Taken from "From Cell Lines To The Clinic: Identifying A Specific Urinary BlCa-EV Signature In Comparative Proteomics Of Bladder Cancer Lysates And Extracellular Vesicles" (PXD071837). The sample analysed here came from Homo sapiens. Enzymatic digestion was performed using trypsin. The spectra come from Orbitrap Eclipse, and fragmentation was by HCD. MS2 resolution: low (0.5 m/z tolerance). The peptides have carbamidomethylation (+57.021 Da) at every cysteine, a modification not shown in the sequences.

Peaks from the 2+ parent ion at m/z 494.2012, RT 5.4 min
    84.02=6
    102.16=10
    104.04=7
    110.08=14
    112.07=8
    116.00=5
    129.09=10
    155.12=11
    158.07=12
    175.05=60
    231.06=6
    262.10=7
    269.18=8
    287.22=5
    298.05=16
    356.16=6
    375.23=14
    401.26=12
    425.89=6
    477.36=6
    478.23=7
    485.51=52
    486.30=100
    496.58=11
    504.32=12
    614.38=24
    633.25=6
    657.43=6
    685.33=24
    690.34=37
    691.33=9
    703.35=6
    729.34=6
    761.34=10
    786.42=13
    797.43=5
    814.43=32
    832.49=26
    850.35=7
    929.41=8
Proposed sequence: HCPDSESR 99%
Formula: C37H58N14O16S; Error: +0.3 ppm; Share of listed intensity explained: 34%; Protein's organism: Homo sapiens; Neutral mass: 986.388 Da; Order not shown by the fragments: P3-D4, S5-E6
Explained peaks: 158.07 -> y(1)-NH3; 175.05 -> y(1); 262.10 -> y(2); 298.05 -> b(2); 425.89 -> y(7)^2+; 478.23 -> y(4); 485.51 -> prec-H2O^2+; 690.34 -> y(6); 691.33 -> y(6) M+1; 850.35 -> y(7)